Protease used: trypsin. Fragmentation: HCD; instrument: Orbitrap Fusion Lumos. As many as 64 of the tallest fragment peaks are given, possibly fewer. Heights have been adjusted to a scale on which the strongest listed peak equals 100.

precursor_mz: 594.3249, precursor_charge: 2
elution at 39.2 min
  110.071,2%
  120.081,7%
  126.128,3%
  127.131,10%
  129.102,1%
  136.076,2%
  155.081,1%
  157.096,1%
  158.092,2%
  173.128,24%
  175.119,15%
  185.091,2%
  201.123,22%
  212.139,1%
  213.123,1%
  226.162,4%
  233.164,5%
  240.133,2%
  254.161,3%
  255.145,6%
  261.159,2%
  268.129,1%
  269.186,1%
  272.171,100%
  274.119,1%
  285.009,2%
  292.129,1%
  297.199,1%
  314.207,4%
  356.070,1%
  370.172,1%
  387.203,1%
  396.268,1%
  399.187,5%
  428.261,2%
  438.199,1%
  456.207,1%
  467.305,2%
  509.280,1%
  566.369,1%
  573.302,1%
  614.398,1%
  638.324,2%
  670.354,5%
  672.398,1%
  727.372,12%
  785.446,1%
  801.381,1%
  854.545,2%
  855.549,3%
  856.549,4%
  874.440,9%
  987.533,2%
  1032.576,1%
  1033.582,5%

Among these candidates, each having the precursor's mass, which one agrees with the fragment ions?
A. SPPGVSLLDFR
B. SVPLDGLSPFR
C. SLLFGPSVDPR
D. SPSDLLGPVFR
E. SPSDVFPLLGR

C, i.e. SLLFGPSVDPR. b and y ions matched in the spectrum: 2 for A, 1 for B, 9 for C, 2 for D and 2 for E.

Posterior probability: 99%
Peak annotations:
175.119: y1
272.171: y2
573.302: y5
670.354: y6
727.372: y7
874.440: y8
987.533: y9
201.123: b2
314.207: b3
158.092: y1-NH3
254.161: y2-H2O
255.145: y2-NH3
370.172: y3-NH3
173.128: a2
155.081: int. GP
157.096: int. PS-CO
185.091: int. PS
233.164: int. LF-CO
261.159: int. LF
399.187: int. PSVD
120.081: immonium F